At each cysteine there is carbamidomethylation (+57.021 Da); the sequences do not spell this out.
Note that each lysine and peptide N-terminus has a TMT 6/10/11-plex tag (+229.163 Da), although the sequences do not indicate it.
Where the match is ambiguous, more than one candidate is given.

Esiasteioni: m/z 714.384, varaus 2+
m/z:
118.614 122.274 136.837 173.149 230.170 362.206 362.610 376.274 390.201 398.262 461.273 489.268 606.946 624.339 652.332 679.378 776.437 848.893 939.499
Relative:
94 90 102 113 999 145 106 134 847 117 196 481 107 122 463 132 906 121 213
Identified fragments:
376.274 y(1) +K
679.378 y(4) +SSE
776.437 y(5) +P
939.499 y(6) +Y
390.201 b(1) +C
489.268 b(2) +V
652.332 b(3) +Y
362.206 a(1)
461.273 a(2)
624.339 a(3)
230.170 tag ion
Best candidate: CVYPSSEK [almost certain, 99%]
Modified residues: only the fixed ones | Formula: C57[13C]8H104N12[15N]2O19S | Calculated mass: 1426.7532 Da | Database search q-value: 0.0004 | Protein's organism: Homo sapiens | Termini: one end was not made by the enzyme | Stretches of unproven order: S5-E7

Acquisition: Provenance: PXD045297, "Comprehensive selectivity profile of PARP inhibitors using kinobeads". organism=Homo sapiens. Kinobeads competition pull-down with PARP inhibitors (olaparib, talazoparib, niraparib) in a lysate mix of human cell lines and placenta, in a 9-point dose-response with TMT quantification. The aim is to find kinase off-targets of each inhibitor. Conditions of this sample: material: lysate mix of HEK293, K-562, HepG2 cells and placenta; method: kinobeads pull-down, TMT labelled. Enzymatic digestion was performed using trypsin.